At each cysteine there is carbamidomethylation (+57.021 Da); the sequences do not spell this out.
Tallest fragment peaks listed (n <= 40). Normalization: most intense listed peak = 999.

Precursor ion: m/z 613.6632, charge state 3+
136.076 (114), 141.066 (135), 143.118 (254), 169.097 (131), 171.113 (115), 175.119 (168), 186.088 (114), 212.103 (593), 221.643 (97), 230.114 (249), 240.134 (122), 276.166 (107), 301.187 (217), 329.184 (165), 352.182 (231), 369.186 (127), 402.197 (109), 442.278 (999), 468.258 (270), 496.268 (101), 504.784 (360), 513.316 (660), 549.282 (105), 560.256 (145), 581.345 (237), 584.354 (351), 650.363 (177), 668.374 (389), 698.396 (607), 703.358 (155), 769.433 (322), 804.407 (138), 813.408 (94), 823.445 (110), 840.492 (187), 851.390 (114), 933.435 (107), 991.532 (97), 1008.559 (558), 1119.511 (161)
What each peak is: 141.07 = b2-18; 143.12 = internal AV-28; 169.10 = internal PA; 171.11 = internal AV; 175.12 = y1; 186.09 = internal AN; 212.10 = b3-18; 221.64 = y4^2+; 230.11 = b3; 240.13 = internal PAA; 301.19 = a4; 329.18 = b4; 402.20 = internal TSVN; 442.28 = y4; 496.27 = y11-17^2+; 504.78 = y11^2+; 513.32 = y5; 584.35 = y6; 698.40 = y7; 769.43 = y8; 813.41 = b9-18; 823.45 = y9-17; 991.53 = y11-17; 1008.56 = y11
Proposed sequence: GTAVTSVNTPAAANAAPVAR (high)
Mods: none
Monoisotopic mass: 1837.9646 Da
Error: +1.7 ppm
Share of listed intensity explained: 71%
Backbone bonds with an ion: 9 of 19
Residues whose order the peaks leave open: G1-A3, T5-T9, P10-A12, P17-A19

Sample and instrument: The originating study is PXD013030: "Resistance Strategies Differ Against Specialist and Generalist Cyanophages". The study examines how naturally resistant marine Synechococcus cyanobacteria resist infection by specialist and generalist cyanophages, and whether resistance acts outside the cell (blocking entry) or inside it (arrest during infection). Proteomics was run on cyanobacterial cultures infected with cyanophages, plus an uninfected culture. Conditions of this sample: organism: Synechococcus; treatment: cyanophage infection. The digesting enzyme was trypsin. Instrument: Q Exactive, HCD.